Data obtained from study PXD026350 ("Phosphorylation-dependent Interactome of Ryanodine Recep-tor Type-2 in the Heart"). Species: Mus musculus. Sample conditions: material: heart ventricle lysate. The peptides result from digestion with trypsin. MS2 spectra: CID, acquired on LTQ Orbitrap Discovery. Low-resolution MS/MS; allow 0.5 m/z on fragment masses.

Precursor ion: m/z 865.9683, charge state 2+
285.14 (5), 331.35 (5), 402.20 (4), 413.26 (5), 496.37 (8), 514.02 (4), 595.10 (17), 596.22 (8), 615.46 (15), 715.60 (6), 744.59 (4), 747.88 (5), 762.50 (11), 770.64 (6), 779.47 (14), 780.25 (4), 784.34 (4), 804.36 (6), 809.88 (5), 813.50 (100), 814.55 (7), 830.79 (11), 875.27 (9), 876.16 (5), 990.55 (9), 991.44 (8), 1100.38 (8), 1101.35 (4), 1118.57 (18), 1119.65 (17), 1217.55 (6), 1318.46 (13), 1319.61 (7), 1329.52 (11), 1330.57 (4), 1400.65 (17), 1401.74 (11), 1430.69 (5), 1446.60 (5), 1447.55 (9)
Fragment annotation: 331.35 (y3), 402.20 (y4), 615.46 (y6), 762.50 (y7), 875.27 (y8), 990.55 (y9), 1118.57 (y10), 1217.55 (y11), 1318.46 (y12), 1446.60 (y13), 285.14 (b2), 413.26 (b3), 514.02 (b4), 1329.52 (b11), 1400.65 (b12), 1100.38 (y10-H2O), 595.10 (b5-H2O), 876.16 (y8 M+1), 1101.35 (y10-H2O M+1), 1319.61 (y12 M+1), 1330.57 (b11 M+1), 1401.74 (b12 M+1)
Sequence: [Carbamidomethyl]-VQQTVQDLFGRAPSK, probability 0.70
Measured neutral mass: 1729.922 Da